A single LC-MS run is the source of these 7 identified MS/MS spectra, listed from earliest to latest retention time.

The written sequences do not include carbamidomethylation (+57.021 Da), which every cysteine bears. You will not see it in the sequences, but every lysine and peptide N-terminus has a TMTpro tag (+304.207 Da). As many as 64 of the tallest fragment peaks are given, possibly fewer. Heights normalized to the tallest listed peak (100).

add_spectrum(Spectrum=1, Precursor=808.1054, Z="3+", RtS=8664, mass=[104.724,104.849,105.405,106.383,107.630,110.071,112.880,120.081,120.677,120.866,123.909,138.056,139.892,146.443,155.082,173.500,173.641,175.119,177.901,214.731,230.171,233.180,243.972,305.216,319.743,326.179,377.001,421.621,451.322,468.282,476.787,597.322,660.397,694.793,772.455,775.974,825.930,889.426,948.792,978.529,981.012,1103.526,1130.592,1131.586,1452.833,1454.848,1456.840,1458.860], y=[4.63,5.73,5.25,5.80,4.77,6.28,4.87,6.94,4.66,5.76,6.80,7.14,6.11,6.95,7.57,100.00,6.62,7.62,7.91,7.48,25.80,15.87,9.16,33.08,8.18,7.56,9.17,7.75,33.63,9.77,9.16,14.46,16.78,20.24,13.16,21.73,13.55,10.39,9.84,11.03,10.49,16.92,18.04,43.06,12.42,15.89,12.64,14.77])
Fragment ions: y1 +K at 451.32; y4 +FSS at 772.46; y6²⁺ +KD at 660.40; b1 +Y at 468.28; b2 +E at 597.32; b4 +YE at 889.43; b6 +VD at 1103.53; b8²⁺ +KD at 825.93; imm F at 120.08; cleaved tag at 305.22
Peptide: YEYEVDKDFSSK
Match probability: 99%
Error: +2.4 ppm

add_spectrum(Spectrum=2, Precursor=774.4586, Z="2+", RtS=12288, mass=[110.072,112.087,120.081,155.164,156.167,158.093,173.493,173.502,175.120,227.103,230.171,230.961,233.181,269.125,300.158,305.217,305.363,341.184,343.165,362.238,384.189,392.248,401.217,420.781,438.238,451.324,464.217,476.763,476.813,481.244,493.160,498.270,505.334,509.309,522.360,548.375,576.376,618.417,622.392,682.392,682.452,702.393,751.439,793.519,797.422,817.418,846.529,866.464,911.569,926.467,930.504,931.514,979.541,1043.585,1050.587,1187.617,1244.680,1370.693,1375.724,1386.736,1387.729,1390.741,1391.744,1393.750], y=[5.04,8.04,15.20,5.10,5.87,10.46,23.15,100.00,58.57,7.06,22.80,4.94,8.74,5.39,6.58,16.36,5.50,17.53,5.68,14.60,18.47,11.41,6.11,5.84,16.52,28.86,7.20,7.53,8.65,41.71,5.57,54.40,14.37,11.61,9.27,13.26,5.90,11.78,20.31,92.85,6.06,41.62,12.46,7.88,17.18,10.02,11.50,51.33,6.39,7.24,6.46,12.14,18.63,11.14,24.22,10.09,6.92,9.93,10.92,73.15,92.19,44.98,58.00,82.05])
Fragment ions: y1 +R at 175.12; y7 at 702.39; y8 +D at 817.42; y9 +L at 930.50; y10 +L at 1043.59; b1 +S at 392.25; b2 +L at 505.33; b3 +L at 618.42; b5 +LD at 846.53; y1-NH3 at 158.09; imm R-NH3 at 112.09; cleaved tag at 305.22
Peptide: SLLLDAASGQLR
Match probability: 90%
Error: +1.5 ppm
Looks chimeric with: GFLEDLAPPER/2 at m/z 774.42, with y3 at 401.22; y4 at 498.27; b2 at 509.31; b3 at 622.39; y6 at 682.39; b4 at 751.44; y7 at 797.42; b5 at 866.46; y8 at 926.47; b6 at 979.54; b7 at 1050.59

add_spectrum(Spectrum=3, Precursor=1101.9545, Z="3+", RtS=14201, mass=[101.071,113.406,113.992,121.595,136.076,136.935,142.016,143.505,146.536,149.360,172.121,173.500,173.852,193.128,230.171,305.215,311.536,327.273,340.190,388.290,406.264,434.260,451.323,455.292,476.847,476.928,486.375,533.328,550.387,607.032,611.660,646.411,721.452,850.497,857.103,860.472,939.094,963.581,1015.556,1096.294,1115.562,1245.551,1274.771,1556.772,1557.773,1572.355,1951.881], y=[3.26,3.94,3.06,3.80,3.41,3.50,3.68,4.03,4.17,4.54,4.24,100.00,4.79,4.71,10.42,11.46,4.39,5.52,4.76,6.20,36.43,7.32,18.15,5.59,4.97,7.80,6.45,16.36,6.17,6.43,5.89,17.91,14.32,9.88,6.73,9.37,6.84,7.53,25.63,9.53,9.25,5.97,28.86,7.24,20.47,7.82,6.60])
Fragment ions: y1 +K at 451.32; y2 +V at 550.39; y4 +GN at 721.45; y5 +E at 850.50; y6 +L at 963.58; y9 +PTL at 1274.77; y12²⁺ +GLK at 939.09; b1 +T at 406.26; b5 at 860.47; b13²⁺ at 1015.56; prec-NH3³⁺ at 1096.29; int PEI at 340.19; imm Y at 136.08; cleaved tag at 305.22
Peptide: TPEIDSYSTEGLKPTLLEGNVK
Match probability: 90%
Error: -0.4 ppm

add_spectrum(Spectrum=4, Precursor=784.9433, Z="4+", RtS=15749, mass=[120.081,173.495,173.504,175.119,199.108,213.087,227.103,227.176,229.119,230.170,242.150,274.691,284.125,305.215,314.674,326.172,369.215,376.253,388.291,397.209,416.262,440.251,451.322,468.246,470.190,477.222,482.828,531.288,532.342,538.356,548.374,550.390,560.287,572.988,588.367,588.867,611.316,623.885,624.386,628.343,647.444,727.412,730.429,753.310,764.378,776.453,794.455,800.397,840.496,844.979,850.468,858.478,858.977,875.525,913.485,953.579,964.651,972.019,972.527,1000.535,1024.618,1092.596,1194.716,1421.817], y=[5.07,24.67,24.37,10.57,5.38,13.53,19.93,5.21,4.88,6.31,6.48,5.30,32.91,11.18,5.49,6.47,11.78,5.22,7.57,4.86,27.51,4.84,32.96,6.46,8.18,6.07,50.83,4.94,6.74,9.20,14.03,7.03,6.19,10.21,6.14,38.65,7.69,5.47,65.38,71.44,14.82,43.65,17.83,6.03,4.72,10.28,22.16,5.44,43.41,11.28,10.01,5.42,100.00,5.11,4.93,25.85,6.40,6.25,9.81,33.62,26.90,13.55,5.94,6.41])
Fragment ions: y1 +R at 175.12; y3 +IQ at 416.26; y4 +D at 531.29; y5 +P at 628.34; y5²⁺ at 314.67; y6 +V at 727.41; y7 +L at 840.50; y8 +L at 953.58; y9 +A at 1024.62; y11 +GL at 1194.72; b1 +A at 376.25; b3 +GV at 532.34; b4 +K at 964.65; b4²⁺ at 482.83; b6²⁺ +PD at 588.87; b7²⁺ +A at 624.39; b9²⁺ +PD at 730.43; b10²⁺ +Q at 794.46; b11²⁺ +E at 858.98; b13²⁺ +PE at 972.02; b14²⁺ +G at 1000.54; b16²⁺ +LA at 1092.60; y5-NH3 at 611.32; b11-NH3²⁺ at 850.47; int EP-CO at 199.11; int PD at 213.09; int EP at 227.10; int LL at 227.18; int DI at 229.12; int IQ at 242.15; int PDA at 284.13; int PDI at 326.17; int PEGL at 397.21; int PEGLA at 468.25; int PDQE at 470.19; cleaved tag at 305.22; b13²⁺ 13C at 972.53
Peptide: AGVKPDAPDQEPEGLALLVPDIQR
Match probability: 99%
Error: +0.5 ppm

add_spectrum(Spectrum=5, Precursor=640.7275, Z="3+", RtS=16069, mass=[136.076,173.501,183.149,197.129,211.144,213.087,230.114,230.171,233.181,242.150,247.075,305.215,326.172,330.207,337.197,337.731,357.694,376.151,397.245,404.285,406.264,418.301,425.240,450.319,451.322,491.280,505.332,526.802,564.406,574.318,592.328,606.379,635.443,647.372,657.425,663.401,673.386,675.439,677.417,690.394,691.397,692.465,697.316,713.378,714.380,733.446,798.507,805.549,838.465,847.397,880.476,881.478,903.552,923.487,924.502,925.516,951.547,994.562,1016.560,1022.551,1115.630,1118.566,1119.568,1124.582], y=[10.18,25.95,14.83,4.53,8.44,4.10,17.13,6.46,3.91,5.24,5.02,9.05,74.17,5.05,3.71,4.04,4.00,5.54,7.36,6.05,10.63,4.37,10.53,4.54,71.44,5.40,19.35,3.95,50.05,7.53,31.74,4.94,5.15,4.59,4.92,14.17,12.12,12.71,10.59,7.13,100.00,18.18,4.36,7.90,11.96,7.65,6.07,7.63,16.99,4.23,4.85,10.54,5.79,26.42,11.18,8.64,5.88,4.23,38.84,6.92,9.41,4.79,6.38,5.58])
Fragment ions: y1 +K at 451.32; y2 +I at 564.41; y3 +Q at 692.47; y4 +L at 805.55; b2 +GE at 491.28; b3 +T at 592.33; b4 +V at 691.40; b7 +PLD at 1016.56; b8 +V at 1115.63; y3-NH3 at 675.44; b3-H2O at 574.32; b4-H2O at 673.39; a4 at 663.40; int PL-CO at 183.15; int VP at 197.13; int PL at 211.14; int LQ at 242.15; int PLD at 326.17; int VPLD at 425.24; cleaved tag at 305.22
Peptide: GETVPLDVLQIK
Match probability: 99%
Error: +0.9 ppm

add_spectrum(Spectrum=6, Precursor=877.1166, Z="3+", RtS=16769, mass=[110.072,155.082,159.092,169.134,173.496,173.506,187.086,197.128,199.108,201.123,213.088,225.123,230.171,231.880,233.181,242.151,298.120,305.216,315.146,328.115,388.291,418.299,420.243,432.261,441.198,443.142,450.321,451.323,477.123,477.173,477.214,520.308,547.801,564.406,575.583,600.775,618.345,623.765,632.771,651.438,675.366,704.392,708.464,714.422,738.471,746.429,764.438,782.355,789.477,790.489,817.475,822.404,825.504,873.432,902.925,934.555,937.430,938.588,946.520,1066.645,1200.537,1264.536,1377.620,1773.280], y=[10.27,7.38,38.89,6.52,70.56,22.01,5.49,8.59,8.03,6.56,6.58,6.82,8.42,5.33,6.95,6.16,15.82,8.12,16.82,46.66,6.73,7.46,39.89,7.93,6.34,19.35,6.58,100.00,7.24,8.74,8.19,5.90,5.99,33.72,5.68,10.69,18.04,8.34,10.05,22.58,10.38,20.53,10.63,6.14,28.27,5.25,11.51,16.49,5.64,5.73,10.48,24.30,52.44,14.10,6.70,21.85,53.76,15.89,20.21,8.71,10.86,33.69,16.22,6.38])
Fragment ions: y1 +K at 451.32; y2 +L at 564.41; y3 +S at 651.44; y4 +S at 738.47; y5 +S at 825.50; y6 +L at 938.59; y7 +Q at 1066.65; b1 +D at 420.24; b3 +PT at 618.35; b4 +G at 675.37; b5 +M(ox) at 822.40; b6 +D at 937.43; b9 +PDD at 1264.54; b10 +I at 1377.62; b6-CH4SO at 873.43; b9-CH4SO at 1200.54; int PT at 199.11; int LS at 201.12; int DP at 213.09; int QL at 242.15; int WQ at 315.15; int DPD at 328.12; int PDDI at 441.20; int DPDD at 443.14; imm W at 159.09; cleaved tag at 305.22
Peptide: DPTGM(ox)DPDDIWQLSSSLK
Match probability: 99%
Error: +1.6 ppm

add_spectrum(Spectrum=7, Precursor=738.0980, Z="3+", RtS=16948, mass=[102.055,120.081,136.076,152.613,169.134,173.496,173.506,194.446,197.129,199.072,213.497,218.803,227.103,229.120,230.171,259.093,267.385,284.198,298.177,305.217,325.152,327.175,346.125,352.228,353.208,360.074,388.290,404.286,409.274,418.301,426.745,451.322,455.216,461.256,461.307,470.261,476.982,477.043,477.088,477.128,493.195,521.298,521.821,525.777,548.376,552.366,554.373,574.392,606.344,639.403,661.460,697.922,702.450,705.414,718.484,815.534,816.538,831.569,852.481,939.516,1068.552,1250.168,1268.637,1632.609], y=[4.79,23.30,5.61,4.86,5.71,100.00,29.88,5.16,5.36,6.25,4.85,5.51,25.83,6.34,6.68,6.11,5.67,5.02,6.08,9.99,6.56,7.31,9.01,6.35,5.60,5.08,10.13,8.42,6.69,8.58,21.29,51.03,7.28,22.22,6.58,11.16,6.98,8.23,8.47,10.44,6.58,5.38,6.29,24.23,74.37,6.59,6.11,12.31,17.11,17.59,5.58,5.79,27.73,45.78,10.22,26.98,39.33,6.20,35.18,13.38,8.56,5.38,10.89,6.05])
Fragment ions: y1 +K at 451.32; y2 +P at 548.38; y3 +I at 661.46; y4 +G at 718.48; y5 +I at 831.57; b3 +TEA at 606.34; b4 +V at 705.41; b5 +F at 852.48; b6 +S at 939.52; b7 +E at 1068.55; b9 +EA at 1268.64; int LIG at 284.20; int SEE at 346.13; int FSEE at 493.20; imm E at 102.06; imm F at 120.08; cleaved tag at 305.22
Peptide: TEAVFSEEALIGIPK
Match probability: 99%
Error: +3.3 ppm

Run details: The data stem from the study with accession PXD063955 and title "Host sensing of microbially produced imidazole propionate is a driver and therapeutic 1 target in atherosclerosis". The sample was taken from Mus musculus. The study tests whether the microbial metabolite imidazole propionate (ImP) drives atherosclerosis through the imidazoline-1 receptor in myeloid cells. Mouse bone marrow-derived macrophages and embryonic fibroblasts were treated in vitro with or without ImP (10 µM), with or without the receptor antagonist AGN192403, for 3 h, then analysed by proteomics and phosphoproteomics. Enzyme used for proteolysis: trypsin. Measured on Orbitrap Fusion (HCD).